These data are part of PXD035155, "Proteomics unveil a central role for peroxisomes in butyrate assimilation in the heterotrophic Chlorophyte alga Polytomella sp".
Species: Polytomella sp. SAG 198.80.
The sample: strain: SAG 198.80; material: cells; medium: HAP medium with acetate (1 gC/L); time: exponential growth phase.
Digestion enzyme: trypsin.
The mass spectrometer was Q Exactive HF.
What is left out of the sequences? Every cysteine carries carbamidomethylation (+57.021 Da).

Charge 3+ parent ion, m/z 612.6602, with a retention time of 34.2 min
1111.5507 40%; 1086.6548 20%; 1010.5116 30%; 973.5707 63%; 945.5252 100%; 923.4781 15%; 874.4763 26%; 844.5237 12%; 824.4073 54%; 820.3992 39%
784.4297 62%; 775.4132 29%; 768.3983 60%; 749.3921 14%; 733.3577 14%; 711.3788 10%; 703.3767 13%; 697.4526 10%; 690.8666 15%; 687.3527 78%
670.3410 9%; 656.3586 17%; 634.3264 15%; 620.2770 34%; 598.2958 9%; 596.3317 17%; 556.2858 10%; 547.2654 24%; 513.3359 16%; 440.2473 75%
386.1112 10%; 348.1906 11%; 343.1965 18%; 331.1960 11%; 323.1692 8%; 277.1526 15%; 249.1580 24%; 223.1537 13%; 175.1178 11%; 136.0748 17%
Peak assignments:
- y1 +R, 175.12
- y5, 687.35
- y6 +H, 824.41
- y7 +V, 923.48
- y8 +S, 1010.51
- y9 +T, 1111.55
- y9(2+), 556.29
- y11(2+) +GV, 634.33
- y12(2+) +I, 690.87
Putative IDs:
1) GLEGVIGVTSVHPTWQR [99%]
Formula: C82H130N24O24
Theoretical neutral mass: 1834.9690 Da
Precursor mass error: -5.6 ppm
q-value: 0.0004
Protein match: GST C-terminal domain-containing protein (PPAR00522_LOCUS15399, A0A7S0VA80)
Measured neutral mass: 1834.959 Da